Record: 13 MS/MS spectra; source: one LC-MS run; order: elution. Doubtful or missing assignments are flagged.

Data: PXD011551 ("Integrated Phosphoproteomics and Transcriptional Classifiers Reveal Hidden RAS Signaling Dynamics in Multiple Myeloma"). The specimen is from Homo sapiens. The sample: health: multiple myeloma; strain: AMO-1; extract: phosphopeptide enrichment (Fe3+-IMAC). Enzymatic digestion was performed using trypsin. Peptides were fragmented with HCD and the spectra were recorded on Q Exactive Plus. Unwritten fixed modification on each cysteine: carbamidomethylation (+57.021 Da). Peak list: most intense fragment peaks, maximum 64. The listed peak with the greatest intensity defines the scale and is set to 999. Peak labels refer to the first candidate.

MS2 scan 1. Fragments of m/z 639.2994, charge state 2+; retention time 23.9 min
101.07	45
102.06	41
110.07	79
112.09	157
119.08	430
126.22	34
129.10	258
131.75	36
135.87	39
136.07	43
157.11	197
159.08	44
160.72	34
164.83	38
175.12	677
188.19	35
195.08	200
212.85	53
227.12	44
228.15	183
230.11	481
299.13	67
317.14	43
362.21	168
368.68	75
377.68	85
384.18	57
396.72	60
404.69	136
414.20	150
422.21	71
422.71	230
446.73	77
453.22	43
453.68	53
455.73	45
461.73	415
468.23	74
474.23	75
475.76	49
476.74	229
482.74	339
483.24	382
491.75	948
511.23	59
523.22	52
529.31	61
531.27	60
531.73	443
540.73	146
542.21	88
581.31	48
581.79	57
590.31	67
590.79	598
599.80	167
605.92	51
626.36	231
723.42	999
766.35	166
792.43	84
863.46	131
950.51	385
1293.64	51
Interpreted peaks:
175.12 → y1 +R
529.31 → y4 +PKE
626.36 → y5 +P
723.42 → y6 +P
362.21 → y6^2+
230.11 → b2 +TQ
317.14 → b3 +S
157.11 → y1-H2O
792.43 → y7-H3PO4
396.72 → y7-H3PO4^2+
863.46 → y8-H3PO4
950.51 → y9-H3PO4
475.76 → y9-H3PO4^2+
299.13 → b3-H2O
590.31 → precursor-H3PO4^2+
101.07 → immonium Q
102.06 → immonium E
112.09 → immonium R-NH3
Candidate sequences:
  TQSAS(ph)PPPKER (prob. 99%)
Modifications: phosphorylation on S5; Chemical formula: C50H85N16O21P; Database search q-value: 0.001; Protein match: LINE-1 retrotransposable element ORF1 protein (L1RE1, Q9UN81)

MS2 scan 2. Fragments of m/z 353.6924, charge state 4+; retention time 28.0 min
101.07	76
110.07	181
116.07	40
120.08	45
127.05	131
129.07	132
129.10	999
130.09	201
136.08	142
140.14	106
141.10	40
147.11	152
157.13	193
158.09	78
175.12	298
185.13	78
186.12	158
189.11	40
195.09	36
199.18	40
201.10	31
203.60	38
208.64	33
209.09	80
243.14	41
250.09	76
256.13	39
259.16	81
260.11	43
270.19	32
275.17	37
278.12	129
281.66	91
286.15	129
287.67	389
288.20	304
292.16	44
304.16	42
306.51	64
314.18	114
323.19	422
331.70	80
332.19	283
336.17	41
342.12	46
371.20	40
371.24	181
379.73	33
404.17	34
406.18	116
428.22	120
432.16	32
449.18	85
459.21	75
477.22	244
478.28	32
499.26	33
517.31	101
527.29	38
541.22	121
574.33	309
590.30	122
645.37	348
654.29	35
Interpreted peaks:
147.11 → y1 +K
275.17 → y3 +GA
332.19 → y4 +G
517.31 → y6 +GK
259.16 → y6^2+
574.33 → y7 +G
287.67 → y7^2+
645.37 → y8 +A
323.19 → y8^2+
379.73 → y9^2+ +I
342.12 → b3 +M(ox)GH
541.22 → b6 +AGA
654.29 → b7 +I
129.10 → y1-H2O
130.09 → y1-NH3
314.18 → y4-H2O
278.12 → b3-CH4SO
406.18 → b5-CH4SO
477.22 → b6-CH4SO
590.30 → b7-CH4SO
243.14 → internal-GGK
110.07 → immonium H
Candidate sequences:
  M(ox)GHAGAIIAGGKGGAK (prob. 98%)
Modifications: oxidation on M1; Chemical formula: C59H102N20O18S; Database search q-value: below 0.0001; Protein match: Succinate--CoA ligase [ADP/GDP-forming] subunit alpha, mitochondrial (SUCLG1, P53597)

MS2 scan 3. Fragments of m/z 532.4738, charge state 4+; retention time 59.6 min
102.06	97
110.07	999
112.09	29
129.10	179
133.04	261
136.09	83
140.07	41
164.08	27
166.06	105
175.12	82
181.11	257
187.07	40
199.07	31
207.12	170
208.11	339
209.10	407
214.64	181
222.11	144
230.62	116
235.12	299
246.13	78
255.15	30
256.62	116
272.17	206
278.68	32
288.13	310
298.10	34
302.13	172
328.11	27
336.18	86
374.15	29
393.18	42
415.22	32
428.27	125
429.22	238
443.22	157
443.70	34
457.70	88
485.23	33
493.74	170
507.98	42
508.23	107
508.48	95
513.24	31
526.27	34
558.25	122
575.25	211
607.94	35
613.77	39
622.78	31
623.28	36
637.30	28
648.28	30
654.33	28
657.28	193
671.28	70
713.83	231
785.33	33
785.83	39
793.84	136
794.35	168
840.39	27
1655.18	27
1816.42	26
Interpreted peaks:
175.12 → y1 +R
272.17 → y2 +P
428.27 → y3 +R
214.64 → y3^2+
336.18 → y5^2+ +QD
429.22 → y7^2+ +GE
493.74 → y8^2+ +E
558.25 → y9^2+ +E
622.78 → y10^2+ +E
209.10 → b2 +HA
443.22 → b4 +PH
222.11 → b4^2+
302.13 → b5^2+ +C
255.15 → y2-NH3
526.27 → y4-NH3
654.33 → y5-NH3
840.39 → y7-NH3
613.77 → y10-H2O^2+
657.28 → y11-H3PO4^2+
713.83 → y12-H3PO4^2+
793.84 → y13-H3PO4^2+
393.18 → b7-H3PO4^2+
457.70 → b8-H3PO4^2+
181.11 → a2
415.22 → a4
507.98 → precursor-H3PO4^4+
187.07 → internal-EG
207.12 → internal-PH-CO
235.12 → internal-PH
298.10 → internal-HC
102.06 → immonium E
110.07 → immonium H
112.09 → immonium R-NH3
133.04 → immonium C(cam)
623.28 → y10^2+ M+1
794.35 → y13-H3PO4^2+ M+1
Candidate sequences:
  HAPHCLS(ph)EEEGEQDRPR (prob. 99%)
Modifications: phosphorylation on S7; Chemical formula: C82H128N29O34PS; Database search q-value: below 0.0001; Protein match: DnaJ homolog subfamily B member 6 (DNAJB6, O75190)

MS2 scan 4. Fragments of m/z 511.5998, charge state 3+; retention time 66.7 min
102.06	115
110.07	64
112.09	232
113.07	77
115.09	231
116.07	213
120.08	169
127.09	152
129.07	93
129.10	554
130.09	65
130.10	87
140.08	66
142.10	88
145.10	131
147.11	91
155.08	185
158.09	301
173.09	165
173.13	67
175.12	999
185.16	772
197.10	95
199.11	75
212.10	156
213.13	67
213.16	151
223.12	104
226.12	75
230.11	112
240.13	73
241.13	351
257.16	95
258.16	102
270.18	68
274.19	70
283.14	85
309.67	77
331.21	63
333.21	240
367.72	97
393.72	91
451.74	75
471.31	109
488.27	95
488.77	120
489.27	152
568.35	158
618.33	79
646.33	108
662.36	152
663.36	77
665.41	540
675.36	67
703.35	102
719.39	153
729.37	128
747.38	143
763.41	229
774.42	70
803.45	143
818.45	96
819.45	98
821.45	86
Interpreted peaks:
175.12 → y1 +R
471.31 → y4 +PKA
568.35 → y5 +P
665.41 → y6 +P
333.21 → y6^2+
213.16 → b2 +LV
270.18 → b3 +G
158.09 → y1-NH3
367.72 → y7-H3PO4^2+
185.16 → a2
212.10 → internal-GAT-H2O
230.11 → internal-GAT
112.09 → immonium R-NH3
Candidate sequences:
  LVGATATSS(ph)PPPKAR (prob. 90%)
Modifications: phosphorylation on S9; Chemical formula: C63H110N19O23P; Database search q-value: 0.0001; Protein match: UAP56-interacting factor (FYTTD1, Q96QD9)

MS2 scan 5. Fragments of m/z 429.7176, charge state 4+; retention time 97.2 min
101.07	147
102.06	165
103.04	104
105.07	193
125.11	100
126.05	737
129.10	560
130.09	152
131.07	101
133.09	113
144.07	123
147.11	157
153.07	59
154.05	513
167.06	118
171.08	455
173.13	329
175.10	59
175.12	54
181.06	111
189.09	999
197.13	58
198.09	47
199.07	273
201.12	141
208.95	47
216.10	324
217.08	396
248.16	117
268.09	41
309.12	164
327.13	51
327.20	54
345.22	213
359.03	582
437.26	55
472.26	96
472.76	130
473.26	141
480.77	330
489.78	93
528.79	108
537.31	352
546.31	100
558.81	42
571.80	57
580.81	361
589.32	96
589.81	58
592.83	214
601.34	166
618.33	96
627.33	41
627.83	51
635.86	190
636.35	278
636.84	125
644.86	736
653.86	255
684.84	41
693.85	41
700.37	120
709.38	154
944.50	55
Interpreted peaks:
147.11 → y1 +K
248.16 → y2 +T
345.22 → y3 +P
693.85 → y11^2+
201.12 → b2 +LS
129.10 → y1-H2O
130.09 → y1-NH3
327.20 → y3-H2O
437.26 → y7-H3PO4^2+
480.77 → y8-H3PO4^2+
537.31 → y9-H3PO4^2+
601.34 → y10-H3PO4^2+
644.86 → y11-H3PO4^2+
684.84 → y11-H2O^2+
709.38 → y12-H3PO4^2+
173.13 → a2
101.07 → immonium Q
102.06 → immonium E
Candidate sequences:
  LSESQLSFRRS(ph)PTK (prob. 90%)
  LSESQLS(ph)FRRSPTK (prob. 10%)
Modifications: phosphorylation on S11; Chemical formula: C70H119N22O26P; Protein match: RNA-binding protein 14 (RBM14, Q96PK6)

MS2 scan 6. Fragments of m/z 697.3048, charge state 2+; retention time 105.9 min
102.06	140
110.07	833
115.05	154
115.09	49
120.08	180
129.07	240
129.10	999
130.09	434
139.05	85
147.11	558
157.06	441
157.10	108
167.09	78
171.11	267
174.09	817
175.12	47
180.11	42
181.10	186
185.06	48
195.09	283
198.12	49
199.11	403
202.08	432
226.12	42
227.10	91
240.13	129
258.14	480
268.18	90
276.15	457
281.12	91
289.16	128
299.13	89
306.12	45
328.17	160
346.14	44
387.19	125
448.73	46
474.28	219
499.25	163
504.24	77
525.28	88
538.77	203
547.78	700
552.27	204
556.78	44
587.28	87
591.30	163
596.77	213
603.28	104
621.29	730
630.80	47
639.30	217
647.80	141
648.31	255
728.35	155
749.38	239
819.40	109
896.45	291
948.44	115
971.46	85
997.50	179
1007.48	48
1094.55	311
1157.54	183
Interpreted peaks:
147.11 → y1 +K
276.15 → y2 +E
552.27 → y4 +FE
596.77 → y9^2+
202.08 → b2 +NS
299.13 → b3 +P
129.10 → y1-H2O
130.09 → y1-NH3
258.14 → y2-H2O
387.19 → y3-H2O
621.29 → y5-H3PO4
749.38 → y6-H3PO4
896.45 → y7-H3PO4
448.73 → y7-H3PO4^2+
997.50 → y8-H3PO4
499.25 → y8-H3PO4^2+
1094.55 → y9-H3PO4
547.78 → y9-H3PO4^2+
591.30 → y10-H3PO4^2+
185.06 → b2-NH3
281.12 → b3-H2O
174.09 → a2
648.31 → precursor-H3PO4^2+
171.11 → internal-PT-CO
181.10 → internal-PT-H2O
199.11 → internal-PT
102.06 → immonium E
120.08 → immonium F
Candidate sequences:
  NSPTFKS(ph)FEEK (prob. 99%)
Modifications: phosphorylation on S7; Chemical formula: C59H89N14O23P; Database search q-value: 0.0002; Protein match: Tumor protein D52 (TPD52, P55327)

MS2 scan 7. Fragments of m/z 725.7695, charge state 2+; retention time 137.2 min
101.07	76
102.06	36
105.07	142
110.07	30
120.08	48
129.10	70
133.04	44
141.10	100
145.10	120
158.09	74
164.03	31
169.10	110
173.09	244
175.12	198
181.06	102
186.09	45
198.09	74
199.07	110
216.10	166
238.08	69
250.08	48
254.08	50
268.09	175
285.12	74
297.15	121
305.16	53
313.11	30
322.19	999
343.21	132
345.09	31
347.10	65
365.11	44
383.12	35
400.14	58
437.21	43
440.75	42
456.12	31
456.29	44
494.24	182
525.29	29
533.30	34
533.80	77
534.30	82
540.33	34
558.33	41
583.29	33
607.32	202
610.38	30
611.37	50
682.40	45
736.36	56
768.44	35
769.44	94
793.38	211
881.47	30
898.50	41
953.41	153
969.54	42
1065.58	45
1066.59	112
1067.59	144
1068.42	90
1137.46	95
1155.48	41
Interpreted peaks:
175.12 → y1 +R
322.19 → y2 +F
437.21 → y3 +D
494.24 → y4 +G
607.32 → y5 +L
736.36 → y6 +E
793.38 → y7 +G
953.41 → y8 +C
216.10 → b2 +SQ
158.09 → y1-NH3
305.16 → y2-NH3
1137.46 → y10-H3PO4
198.09 → b2-H2O
199.07 → b2-NH3
285.12 → b3-H3PO4
400.14 → b4-H3PO4
347.10 → internal-CGE
101.07 → immonium Q
102.06 → immonium E
120.08 → immonium F
133.04 → immonium C(cam)
Candidate sequences:
  SQS(ph)DCGELGDFR (prob. 98%)
Modifications: phosphorylation on S3; Chemical formula: C54H84N17O26PS; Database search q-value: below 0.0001; Protein match: CapZ-interacting protein (RCSD1, Q6JBY9)

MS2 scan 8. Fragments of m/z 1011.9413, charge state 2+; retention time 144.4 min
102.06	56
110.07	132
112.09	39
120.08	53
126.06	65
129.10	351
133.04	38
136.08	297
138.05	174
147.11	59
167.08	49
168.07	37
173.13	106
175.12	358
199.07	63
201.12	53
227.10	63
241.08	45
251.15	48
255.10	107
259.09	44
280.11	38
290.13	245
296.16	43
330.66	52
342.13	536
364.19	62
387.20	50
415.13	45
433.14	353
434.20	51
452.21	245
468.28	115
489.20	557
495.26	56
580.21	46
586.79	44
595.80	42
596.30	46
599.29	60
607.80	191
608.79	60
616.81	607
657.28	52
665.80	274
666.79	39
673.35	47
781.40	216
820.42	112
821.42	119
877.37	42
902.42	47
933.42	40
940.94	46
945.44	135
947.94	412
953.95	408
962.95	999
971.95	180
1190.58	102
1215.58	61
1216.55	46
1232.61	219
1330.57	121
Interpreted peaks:
175.12 → y1 +R
468.28 → y3 +HR
781.40 → y6 +PSE
665.80 → y11^2+
433.14 → b3 +(ac)-TEC
580.21 → b4 +F
1232.61 → y11-H3PO4
616.81 → y11-H3PO4^2+
657.28 → y11-NH3^2+
673.35 → y12-H3PO4^2+
255.10 → b2-H2O
415.13 → b3-H2O
962.95 → precursor-H3PO4^2+
296.16 → internal-PPT
102.06 → immonium E
110.07 → immonium H
112.09 → immonium R-NH3
120.08 → immonium F
133.04 → immonium C(cam)
Candidate sequences:
  (ac)-TECFLPPTSS(ph)PSEHRR (prob. 65%)
  (ac)-TECFLPPTS(ph)SPSEHRR (prob. 15%)
  (ac)-TECFLPPT(ph)SSPSEHRR (prob. 5%)
Protein match: RalA-binding protein 1 (RALBP1, Q15311)

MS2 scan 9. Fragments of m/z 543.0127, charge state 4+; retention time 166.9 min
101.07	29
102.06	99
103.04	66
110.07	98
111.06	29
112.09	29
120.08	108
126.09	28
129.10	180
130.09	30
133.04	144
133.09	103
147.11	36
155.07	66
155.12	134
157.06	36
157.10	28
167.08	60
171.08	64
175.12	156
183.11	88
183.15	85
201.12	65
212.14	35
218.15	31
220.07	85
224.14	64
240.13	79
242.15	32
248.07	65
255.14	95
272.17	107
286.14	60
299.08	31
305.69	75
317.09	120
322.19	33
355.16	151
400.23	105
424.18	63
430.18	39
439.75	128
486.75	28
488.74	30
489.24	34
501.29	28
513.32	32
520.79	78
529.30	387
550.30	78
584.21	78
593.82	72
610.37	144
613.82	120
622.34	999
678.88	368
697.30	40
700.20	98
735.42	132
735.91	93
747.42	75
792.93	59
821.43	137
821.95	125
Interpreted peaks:
175.12 → y1 +R
272.17 → y2 +P
400.23 → y3 +Q
513.32 → y4 +L
610.37 → y5 +P
305.69 → y5^2+
747.42 → y6 +H
529.30 → y9^2+ +GPR
593.82 → y10^2+ +E
622.34 → y11^2+ +G
678.88 → y12^2+ +L
735.42 → y13^2+ +L
792.93 → y14^2+ +D
821.43 → y15^2+ +G
248.07 → b2 +CS
700.20 → b6
255.14 → y2-NH3
520.79 → y9-NH3^2+
613.82 → y11-NH3^2+
317.09 → b3-H3PO4
430.18 → b4-H3PO4
133.04 → a1
220.07 → a2
242.15 → internal-LQ
286.14 → internal-LGD
101.07 → immonium Q
102.06 → immonium E
110.07 → immonium H
112.09 → immonium R-NH3
Candidate sequences:
  CSS(ph)LGDLLGEGPRHPLQPR (prob. 85%)
  CS(ph)SLGDLLGEGPRHPLQPR (prob. 10%)
Modifications: phosphorylation on S3; Chemical formula: C88H146N29O31PS; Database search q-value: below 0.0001; Protein match: Pleckstrin homology domain-containing family O member 2 (PLEKHO2, Q8TD55)

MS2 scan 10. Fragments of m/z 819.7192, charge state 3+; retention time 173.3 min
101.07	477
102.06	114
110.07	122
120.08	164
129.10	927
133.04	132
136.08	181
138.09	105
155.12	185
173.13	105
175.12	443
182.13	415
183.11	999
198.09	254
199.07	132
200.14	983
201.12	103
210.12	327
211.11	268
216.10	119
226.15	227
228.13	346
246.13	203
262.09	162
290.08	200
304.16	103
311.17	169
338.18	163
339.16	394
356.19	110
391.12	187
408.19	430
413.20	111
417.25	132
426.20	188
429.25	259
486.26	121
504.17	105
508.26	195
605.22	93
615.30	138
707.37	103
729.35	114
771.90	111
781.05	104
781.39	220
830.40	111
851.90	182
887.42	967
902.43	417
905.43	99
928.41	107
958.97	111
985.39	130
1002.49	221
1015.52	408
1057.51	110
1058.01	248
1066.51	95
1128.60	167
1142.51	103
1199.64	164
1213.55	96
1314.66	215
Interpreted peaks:
175.12 → y1 +R
304.16 → y2 +E
417.25 → y3 +L
228.13 → b2 +QV
356.19 → b3 +Q
486.26 → y4-H3PO4
729.35 → y6-H3PO4
830.40 → y7-H3PO4
887.42 → y8-H3PO4
1015.52 → y9-H3PO4
508.26 → y9-H3PO4^2+
1128.60 → y10-H3PO4
1199.64 → y11-H3PO4
1314.66 → y12-H3PO4
707.37 → y13-H3PO4^2+
851.90 → y15-H3PO4^2+
902.43 → y16-H3PO4^2+
958.97 → y17-H3PO4^2+
1002.49 → y18-H3PO4^2+
1066.51 → y19-H3PO4^2+
210.12 → b2-H2O
211.11 → b2-NH3
338.18 → b3-H2O
339.16 → b3-NH3
426.20 → b4-NH3
928.41 → b8-H2O
1142.51 → b10-H2O
1213.55 → b11-H2O
101.07 → a1
200.14 → a2
173.13 → internal-SL-CO
183.11 → internal-SL-H2O
198.09 → internal-QS-H2O
201.12 → internal-SL
216.10 → internal-QS
262.09 → internal-TC
290.08 → internal-CE
102.06 → immonium E
133.04 → immonium C(cam)
Candidate sequences:
  QVQSLTCEVDALKGTNES(ph)LER (prob. 99%)
Modifications: phosphorylation on S18; Chemical formula: C97H166N29O41PS; Protein match: Vimentin (VIM, P08670)

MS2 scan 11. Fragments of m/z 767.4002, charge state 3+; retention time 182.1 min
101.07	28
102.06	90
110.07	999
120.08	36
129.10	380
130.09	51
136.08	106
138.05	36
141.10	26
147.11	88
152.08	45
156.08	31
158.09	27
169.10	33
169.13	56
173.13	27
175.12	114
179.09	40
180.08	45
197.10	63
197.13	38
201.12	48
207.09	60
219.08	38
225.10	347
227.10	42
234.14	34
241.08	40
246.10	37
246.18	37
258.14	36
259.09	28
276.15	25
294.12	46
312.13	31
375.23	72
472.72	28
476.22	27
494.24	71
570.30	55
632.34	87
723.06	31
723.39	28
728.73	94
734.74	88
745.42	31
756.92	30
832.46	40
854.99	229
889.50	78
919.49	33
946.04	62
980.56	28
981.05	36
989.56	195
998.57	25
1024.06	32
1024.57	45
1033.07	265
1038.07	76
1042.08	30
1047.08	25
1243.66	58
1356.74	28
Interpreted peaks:
175.12 → y1 +R
375.23 → y3 +LS
632.34 → y6 +GAE
745.42 → y7 +L
832.46 → y8 +S
919.49 → y9 +S
1243.66 → y12 +PLN
1356.74 → y13 +L
756.92 → y14^2+ +R
854.99 → y16^2+ +PV
225.10 → b2 +HS
312.13 → b3 +S
472.72 → b8^2+
158.09 → y1-NH3
889.50 → y17-H3PO4^2+
946.04 → y18-H3PO4^2+
989.56 → y19-H3PO4^2+
1033.07 → y20-H3PO4^2+
207.09 → b2-H2O
294.12 → b3-H2O
494.24 → b5-H3PO4
197.10 → a2
734.74 → precursor-H3PO4^3+
169.13 → internal-PV-CO
173.13 → internal-SI-CO
197.13 → internal-PV
201.12 → internal-SI
258.14 → internal-SLG
102.06 → immonium E
110.07 → immonium H
Candidate sequences:
  HSSIS(ph)PVRLPLNSSLGAELSR (prob. 99%)
Modifications: phosphorylation on S5; Chemical formula: C95H163N30O34P; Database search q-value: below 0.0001; Protein match: Cyclin-dependent kinase 12 (CDK12, Q9NYV4)

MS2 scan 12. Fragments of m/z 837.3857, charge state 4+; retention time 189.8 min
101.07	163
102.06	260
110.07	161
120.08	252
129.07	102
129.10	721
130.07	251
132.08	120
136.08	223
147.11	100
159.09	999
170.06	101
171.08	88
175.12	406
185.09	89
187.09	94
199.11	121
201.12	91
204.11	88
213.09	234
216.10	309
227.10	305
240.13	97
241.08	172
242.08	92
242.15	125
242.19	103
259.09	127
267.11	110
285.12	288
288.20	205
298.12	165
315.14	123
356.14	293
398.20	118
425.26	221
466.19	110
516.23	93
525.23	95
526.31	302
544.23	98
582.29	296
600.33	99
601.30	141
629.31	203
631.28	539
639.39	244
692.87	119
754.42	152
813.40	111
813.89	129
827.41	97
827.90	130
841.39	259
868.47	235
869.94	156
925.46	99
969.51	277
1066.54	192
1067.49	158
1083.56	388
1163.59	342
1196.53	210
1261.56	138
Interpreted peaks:
175.12 → y1 +R
288.20 → y2 +L
425.26 → y3 +H
526.31 → y4 +T
639.39 → y5 +L
754.42 → y6 +D
868.47 → y7 +N
969.51 → y8 +T
1083.56 → y9 +N
692.87 → y12^2+ +STL
242.19 → b2 +IK
629.31 → b5 +EEE
841.39 → b7 +PD
1067.49 → b9 +PE
1196.53 → b10 +E
1066.54 → y9-NH3
813.40 → y15-H3PO4^2+
869.94 → y16-H3PO4^2+
356.14 → internal-EEP
516.23 → internal-KEEE
101.07 → immonium Q
102.06 → immonium E
110.07 → immonium H
159.09 → immonium W
Candidate sequences:
  IKEEEPDPEEWQLS(ph)GDSTLNTNDLTHLR (prob. 90%)
  IKEEEPDPEEWQLSGDS(ph)TLNTNDLTHLR (prob. 5%)
Modifications: phosphorylation on S14; Chemical formula: C139H217N38O56P; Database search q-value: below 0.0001; Protein match: Transcription factor Sp3 (SP3, Q02447)

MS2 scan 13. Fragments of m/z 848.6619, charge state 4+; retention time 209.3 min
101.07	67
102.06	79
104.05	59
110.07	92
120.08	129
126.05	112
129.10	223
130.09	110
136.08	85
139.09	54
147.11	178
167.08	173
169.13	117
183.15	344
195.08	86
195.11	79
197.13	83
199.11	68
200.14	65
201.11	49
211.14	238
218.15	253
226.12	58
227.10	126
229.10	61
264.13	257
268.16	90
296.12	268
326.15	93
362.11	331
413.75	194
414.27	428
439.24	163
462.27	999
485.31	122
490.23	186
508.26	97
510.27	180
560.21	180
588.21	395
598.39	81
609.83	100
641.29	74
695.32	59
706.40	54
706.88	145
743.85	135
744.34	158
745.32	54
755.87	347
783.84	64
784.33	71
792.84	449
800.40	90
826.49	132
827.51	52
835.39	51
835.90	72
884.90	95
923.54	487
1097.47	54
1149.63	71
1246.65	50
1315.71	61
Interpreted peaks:
147.11 → y1 +K
218.15 → y2 +A
414.27 → y4 +PV
485.31 → y5 +A
598.39 → y6 +L
826.49 → y8 +PM
413.75 → y8^2+
923.54 → y9 +P
462.27 → y9^2+
1149.63 → y11 +PE
755.87 → y14^2+ +PPS(ph)
211.14 → b2 +IP
439.24 → b4 +PM
129.10 → y1-H2O
130.09 → y1-NH3
200.14 → y2-H2O
609.83 → y12-H3PO4^2+
1315.71 → y13-H3PO4
706.88 → y14-H3PO4^2+
800.40 → b15-H3PO4^2+
183.15 → a2
169.13 → internal-PV-CO
195.11 → internal-PP
197.13 → internal-PV
199.11 → internal-PE-CO
201.11 → internal-PM-CO
227.10 → internal-PE
229.10 → internal-PM
268.16 → internal-APV
326.15 → internal-PPM
362.11 → internal-PPS(ph)
510.27 → internal-PPMLA
588.21 → internal-PPS(ph)PE
101.07 → immonium Q
102.06 → immonium E
104.05 → immonium M
110.07 → immonium H
Candidate sequences:
  IPPMLS(ph)PVHVQDSTDLAPPS(ph)PEPPMLAPVAK (prob. 75%)
  IPPMLSPVHVQDS(ph)TDLAPPS(ph)PEPPMLAPVAK (prob. 10%)
Protein match: Transcription initiation factor TFIID subunit 3 (TAF3, Q5VWG9)